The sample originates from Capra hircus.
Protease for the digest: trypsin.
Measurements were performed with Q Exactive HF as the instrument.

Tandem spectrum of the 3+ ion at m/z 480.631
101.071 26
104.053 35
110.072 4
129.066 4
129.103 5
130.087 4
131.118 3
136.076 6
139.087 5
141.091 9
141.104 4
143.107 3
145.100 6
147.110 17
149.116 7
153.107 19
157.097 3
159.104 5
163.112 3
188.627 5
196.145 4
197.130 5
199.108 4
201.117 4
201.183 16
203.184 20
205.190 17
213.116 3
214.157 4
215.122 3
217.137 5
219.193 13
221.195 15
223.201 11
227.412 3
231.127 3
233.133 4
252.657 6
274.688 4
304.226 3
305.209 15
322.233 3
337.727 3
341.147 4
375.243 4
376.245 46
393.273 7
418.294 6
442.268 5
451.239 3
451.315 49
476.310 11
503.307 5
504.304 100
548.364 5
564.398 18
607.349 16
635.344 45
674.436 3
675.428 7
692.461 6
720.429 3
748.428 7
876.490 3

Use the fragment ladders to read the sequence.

From precursor m/z 480.631 and charge 3+, the neutral mass comes to 1438.871 Da.

y ions read from the C-terminal end; the starting point is water plus a proton (19.018):
y1 451.315: +432.297 = K(+304.21)
y2 564.398: +113.083 = L/I
y3 692.461: +128.063 = Q
Going from the last y ion to the whole peptide (MH+): 747.42 = a gap of unknown composition

The b-ion series, read from the N-terminus, with a start of 1.007 (one proton):
b1 376.245: +375.238 = A with the terminal +304.21
b2 504.304: +128.059 = Q
b3 635.344: +131.040 = M
b4 748.428: +113.084 = L/I
b5 876.490: +128.062 = Q
Last b -> MH+ - H2O (whole peptide): 545.38 = tentatively K(+304.21) + L/I, order unknown

[iTRAQ8plex]-AQMIQIK[iTRAQ8plex] is the matched peptide, and its calculated mass is 1438.879 Da. These steps cannot tell L from I.

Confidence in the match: high
Explained peaks: 504.304: b2; 451.315: y1; 376.245: b1; 635.344: b3; 104.053: immonium M; 101.071: immonium Q; 564.398: y2; 607.349: a3; 305.209: intact tag; 476.310: a2; 675.428: y3-NH3; 748.428: b4; 692.461: y3; 876.490: b5; 720.429: a4